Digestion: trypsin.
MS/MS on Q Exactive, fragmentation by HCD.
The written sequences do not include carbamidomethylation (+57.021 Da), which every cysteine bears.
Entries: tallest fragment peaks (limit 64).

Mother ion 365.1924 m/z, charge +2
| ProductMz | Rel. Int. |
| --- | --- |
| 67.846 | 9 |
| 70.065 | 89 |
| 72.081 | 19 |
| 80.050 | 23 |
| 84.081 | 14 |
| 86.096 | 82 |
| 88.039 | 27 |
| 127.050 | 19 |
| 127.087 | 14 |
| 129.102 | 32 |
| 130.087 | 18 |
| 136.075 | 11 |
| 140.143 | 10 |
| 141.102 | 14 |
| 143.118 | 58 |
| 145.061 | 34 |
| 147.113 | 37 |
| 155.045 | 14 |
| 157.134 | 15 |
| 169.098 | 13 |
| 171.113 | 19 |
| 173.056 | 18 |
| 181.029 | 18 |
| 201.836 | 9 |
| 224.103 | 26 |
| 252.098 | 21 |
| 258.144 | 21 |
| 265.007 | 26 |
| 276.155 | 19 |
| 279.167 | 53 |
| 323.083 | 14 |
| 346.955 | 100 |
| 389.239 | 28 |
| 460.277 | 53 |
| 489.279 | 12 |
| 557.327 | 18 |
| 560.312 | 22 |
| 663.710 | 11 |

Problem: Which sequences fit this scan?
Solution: DGPALEK [firm, 99%]

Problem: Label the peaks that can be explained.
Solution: P immonium = 70.065; K-NH3 immonium = 84.081; L/I immonium = 86.096; a1+ = 88.039; y1-H2O+ = 129.102; y1-NH3+ = 130.087; internal-PA-CO = 141.102; a2+ = 145.061; y1+ = 147.113; b2-H2O+ = 155.045; internal-PA = 169.098; b2+ = 173.056; b3-H2O+ = 252.098; y2-H2O+ = 258.144; y2+ = 276.155; y5++ = 279.167; y3+ = 389.239; y4+ = 460.277; y5+ = 557.327

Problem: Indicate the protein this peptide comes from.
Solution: Glycine-rich domain-containing protein 1 (GRDP1, Q9ZQ47, Arabidopsis thaliana), residues 45 to 51; number of other genes with the same peptide: 7.